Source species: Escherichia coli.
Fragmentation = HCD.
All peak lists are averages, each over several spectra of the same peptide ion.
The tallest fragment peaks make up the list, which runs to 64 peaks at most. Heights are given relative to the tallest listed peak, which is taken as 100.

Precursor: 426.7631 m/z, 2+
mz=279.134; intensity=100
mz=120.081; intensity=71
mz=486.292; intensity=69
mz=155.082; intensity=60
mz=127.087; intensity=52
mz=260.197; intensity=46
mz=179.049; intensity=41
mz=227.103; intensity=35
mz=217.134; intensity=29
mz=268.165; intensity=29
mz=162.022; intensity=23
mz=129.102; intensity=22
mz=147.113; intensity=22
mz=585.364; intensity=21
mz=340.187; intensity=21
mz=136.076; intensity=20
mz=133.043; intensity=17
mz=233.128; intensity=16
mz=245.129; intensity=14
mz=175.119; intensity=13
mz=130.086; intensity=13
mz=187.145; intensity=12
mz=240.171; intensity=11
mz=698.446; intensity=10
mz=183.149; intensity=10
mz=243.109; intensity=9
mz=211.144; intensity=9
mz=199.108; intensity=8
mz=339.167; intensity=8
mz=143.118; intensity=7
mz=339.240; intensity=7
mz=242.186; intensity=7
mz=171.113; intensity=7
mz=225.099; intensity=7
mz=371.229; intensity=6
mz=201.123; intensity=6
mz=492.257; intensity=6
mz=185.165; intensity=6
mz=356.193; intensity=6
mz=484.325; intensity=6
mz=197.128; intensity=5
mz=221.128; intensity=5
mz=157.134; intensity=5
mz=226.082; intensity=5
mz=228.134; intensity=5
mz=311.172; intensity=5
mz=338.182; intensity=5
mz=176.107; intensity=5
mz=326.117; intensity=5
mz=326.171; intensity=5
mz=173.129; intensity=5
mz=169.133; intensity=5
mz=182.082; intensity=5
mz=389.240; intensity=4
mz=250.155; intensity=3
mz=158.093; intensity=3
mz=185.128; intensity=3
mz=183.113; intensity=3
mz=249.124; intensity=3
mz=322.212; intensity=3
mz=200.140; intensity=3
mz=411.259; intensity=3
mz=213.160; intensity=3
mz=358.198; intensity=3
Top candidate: GPLVPELK (confidence 99%)
Modifications: none | Intensity explained: 41% | Taxon: Escherichia coli | Order not fixed by the main ion series: G1-P2
Fragment annotation:
| m/z | ion |
|---|---|
| 147.11 | y1 |
| 260.20 | y2 |
| 389.24 | y3 |
| 486.29 | y4 |
| 585.36 | y5 |
| 698.45 | y6 |
| 155.08 | b2 |
| 268.17 | b3 |
| 129.10 | y1-H2O |
| 130.09 | y1-NH3 |
| 242.19 | y2-H2O |
| 371.23 | y3-H2O |
| 250.16 | b3-H2O |
| 127.09 | a2 |
| 240.17 | a3 |
| 326.17 | internal VPE |
| 340.19 | internal PEL |